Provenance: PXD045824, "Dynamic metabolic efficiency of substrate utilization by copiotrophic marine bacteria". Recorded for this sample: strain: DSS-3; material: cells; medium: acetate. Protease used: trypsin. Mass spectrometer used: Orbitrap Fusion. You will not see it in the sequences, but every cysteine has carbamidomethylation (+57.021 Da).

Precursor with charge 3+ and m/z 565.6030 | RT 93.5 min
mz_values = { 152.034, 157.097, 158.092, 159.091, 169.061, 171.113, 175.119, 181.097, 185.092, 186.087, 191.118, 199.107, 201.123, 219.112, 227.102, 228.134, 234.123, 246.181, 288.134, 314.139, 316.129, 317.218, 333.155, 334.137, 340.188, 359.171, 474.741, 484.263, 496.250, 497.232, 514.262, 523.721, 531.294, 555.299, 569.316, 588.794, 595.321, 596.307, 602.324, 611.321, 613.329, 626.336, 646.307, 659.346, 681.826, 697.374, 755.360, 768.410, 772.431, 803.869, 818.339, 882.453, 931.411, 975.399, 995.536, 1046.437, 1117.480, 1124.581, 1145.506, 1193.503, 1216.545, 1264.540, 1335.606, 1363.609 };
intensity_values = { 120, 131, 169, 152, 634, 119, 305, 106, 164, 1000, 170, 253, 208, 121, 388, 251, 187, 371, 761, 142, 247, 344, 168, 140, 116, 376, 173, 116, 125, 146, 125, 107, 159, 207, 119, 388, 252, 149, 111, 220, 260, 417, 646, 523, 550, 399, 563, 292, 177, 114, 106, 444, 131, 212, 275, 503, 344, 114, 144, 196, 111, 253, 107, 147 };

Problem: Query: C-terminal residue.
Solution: K, lysine.

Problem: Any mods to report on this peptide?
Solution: None.

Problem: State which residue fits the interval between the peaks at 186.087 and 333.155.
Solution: Delta = 147.068; match: phenylalanine (F) (residue mass 147.068).

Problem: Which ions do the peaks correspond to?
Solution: y2 +VK at 246.181, y3 +A at 317.218, y7^2 at 474.741, y9^2 +ID at 588.794, y10^2 +D at 646.307, y11^2 +A at 681.826, y12^2 +F at 755.360, b2 +AN at 186.087, b3 +F at 333.155, y13-NH3^2 at 803.869, b2-NH3 at 169.061, b3-NH3 at 316.129, b9-NH3 at 1046.437, b9-NH3^2 at 523.721, a2 at 158.092, internal FAD at 334.137, W immonium at 159.091

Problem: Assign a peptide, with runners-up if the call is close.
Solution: {"ANFADIDRCWEAVK": "very high"}

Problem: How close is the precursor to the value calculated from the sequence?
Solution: The m/z should be 565.6034 in theory, so the error is -0.6 ppm.

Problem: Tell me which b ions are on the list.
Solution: b2 and b3.